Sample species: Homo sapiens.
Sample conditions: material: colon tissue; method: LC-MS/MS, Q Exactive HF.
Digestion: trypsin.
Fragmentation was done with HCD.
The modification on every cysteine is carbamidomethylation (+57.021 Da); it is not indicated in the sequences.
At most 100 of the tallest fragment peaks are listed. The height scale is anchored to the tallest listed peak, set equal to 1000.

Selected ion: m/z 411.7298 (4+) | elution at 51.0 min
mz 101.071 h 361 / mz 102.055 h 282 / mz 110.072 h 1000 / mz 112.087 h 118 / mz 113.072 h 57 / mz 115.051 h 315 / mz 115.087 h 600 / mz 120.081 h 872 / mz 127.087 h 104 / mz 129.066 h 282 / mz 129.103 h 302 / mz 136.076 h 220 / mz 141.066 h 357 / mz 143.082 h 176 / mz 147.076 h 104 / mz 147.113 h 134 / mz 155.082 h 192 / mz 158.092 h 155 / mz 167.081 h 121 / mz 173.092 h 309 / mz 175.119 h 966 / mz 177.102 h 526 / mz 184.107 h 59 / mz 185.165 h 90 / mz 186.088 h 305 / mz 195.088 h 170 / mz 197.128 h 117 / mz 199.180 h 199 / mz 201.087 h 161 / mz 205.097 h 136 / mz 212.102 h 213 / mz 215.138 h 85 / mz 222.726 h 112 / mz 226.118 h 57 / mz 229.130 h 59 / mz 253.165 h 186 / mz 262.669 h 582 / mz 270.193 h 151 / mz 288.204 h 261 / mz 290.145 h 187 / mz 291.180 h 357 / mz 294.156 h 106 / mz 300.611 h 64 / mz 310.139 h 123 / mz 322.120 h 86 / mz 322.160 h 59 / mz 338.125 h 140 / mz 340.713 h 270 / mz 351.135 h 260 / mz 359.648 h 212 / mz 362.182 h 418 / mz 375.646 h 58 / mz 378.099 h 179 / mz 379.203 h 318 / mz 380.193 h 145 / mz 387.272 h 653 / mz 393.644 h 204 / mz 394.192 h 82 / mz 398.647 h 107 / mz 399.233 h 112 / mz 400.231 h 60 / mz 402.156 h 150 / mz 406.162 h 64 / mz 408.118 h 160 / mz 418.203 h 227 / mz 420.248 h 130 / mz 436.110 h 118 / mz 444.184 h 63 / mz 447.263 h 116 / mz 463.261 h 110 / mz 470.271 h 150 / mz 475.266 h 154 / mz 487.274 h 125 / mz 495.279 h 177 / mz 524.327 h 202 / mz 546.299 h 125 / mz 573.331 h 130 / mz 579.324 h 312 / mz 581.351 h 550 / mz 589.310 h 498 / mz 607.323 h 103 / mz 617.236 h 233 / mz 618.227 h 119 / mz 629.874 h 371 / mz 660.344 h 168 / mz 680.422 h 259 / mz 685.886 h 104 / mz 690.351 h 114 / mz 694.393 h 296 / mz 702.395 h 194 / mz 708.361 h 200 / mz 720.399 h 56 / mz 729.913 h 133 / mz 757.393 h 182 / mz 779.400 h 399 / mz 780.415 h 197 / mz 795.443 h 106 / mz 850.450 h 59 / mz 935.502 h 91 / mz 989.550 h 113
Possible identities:
- GGAAELRPPDVGHVLR (0.99)
Modifications: none
Chemical formula: C71H118N24O21
Theoretical neutral mass: 1642.8903 Da
Matched intensity: 39%
From protein: Transient receptor potential cation channel subfamily M member 4 (TRPM4, Q8TD43)
Location: 493-508
Organism: Homo sapiens
Peaks accounted for:
175.119 y1
288.204 y2
387.272 y3
524.327 y4
262.669 y4^2+
581.351 y5
291.180 y5^2+
680.422 y6
340.713 y6^2+
795.443 y7
989.550 y9
495.279 y9^2+
573.331 y10^2+
629.874 y11^2+
420.248 y11^3+
694.393 y12^2+
463.261 y12^3+
729.913 y13^2+
115.051 b2
186.088 b3
270.193 y2-H2O
685.886 y12-NH3^2+
158.092 a3
294.156 internal VGH
310.139 internal PPD
399.233 internal ELR
470.271 internal AELR
102.055 immonium E
110.072 immonium H
112.087 immonium R-NH3